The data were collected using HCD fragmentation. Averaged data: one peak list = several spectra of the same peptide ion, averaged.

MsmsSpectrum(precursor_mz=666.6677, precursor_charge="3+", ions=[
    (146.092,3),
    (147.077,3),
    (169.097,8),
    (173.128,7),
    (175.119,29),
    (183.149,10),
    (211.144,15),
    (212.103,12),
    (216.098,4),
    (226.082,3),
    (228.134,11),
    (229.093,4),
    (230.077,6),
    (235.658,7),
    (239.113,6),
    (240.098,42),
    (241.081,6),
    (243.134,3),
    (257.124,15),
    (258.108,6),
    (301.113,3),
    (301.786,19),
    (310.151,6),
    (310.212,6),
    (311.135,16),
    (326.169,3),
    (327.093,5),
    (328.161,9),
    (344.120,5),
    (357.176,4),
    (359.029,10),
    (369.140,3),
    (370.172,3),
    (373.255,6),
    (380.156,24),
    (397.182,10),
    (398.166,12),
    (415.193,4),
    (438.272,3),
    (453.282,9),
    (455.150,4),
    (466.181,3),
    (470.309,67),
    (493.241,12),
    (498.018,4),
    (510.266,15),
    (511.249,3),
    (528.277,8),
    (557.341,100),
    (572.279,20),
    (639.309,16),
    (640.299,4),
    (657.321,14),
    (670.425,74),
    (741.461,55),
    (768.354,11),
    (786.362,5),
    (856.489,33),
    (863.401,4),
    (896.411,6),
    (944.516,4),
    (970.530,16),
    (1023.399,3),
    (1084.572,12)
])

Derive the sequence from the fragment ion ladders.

Precursor: m/z 666.6677; charge: 3+; neutral mass: 1996.981 Da.

y series | from C-terminus | start H2O + H+ (19.018):
y1 175.119: +156.101 = R
y3 373.255: +198.136 = a mass that would fit V + V
y4 470.309: +97.054 = P
y5 557.341: +87.032 = S
y6 670.425: +113.084 = L/I
y7 741.461: +71.036 = A
y8 856.489: +115.028 = D
y9 970.530: +114.041 = N
y10 1084.572: +114.042 = N
Delta mass, final y ion to intact peptide (MH+): 913.42 = a gap of unknown composition

Series: b; read from: N-terminus; start: a proton (1.007):
b2 257.124: +256.117 = a mass that would fit Q + Q
b3 328.161: +71.037 = A
b4 415.193: +87.032 = S
b5 528.277: +113.084 = L/I
b6 657.321: +129.044 = E
b7 786.362: +129.041 = E

b 786.362 plus y 1084.572 differs from the neutral mass plus two protons by 128.06 = Q

Combined: [256.117]ASLEEQNNDALSP[198.136]R. These steps give only the mass of each gap. Any L could be I.

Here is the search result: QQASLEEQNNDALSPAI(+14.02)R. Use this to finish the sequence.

256.117: QQ, 256.117 by calculation
198.136: AI(+14.02), 198.137 by calculation
The whole peptide comes to 1996.981 Da, against 1996.981 measured.

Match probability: 0.99
Matched peaks:
* 169.097 = int(PA)
* 175.119 = y1
* 229.093 = int(NN)
* 230.077 = int(ND)
* 235.658 = y4(2+)
* 239.113 = b2-18
* 240.098 = b2-17
* 243.134 = int(LE)
* 257.124 = b2
* 258.108 = int(EQ)
* 301.113 = int(NDA)
* 310.151 = b3-18
* 311.135 = b3-17
* 328.161 = b3
* 344.120 = int(NND)
* 373.255 = y3
* 397.182 = b4-18
* 398.166 = b4-17
* 415.193 = b4
* 453.282 = y4-17
* 470.309 = y4
* 510.266 = b5-18
* 511.249 = b5-17
* 528.277 = b5
* 557.341 = y5
* 639.309 = b6-18
* 640.299 = b6-17
* 657.321 = b6
* 670.425 = y6
* 741.461 = y7
* 768.354 = b7-18
* 786.362 = b7
* 856.489 = y8
* 896.411 = b8-18
* 970.530 = y9
* 1084.572 = y10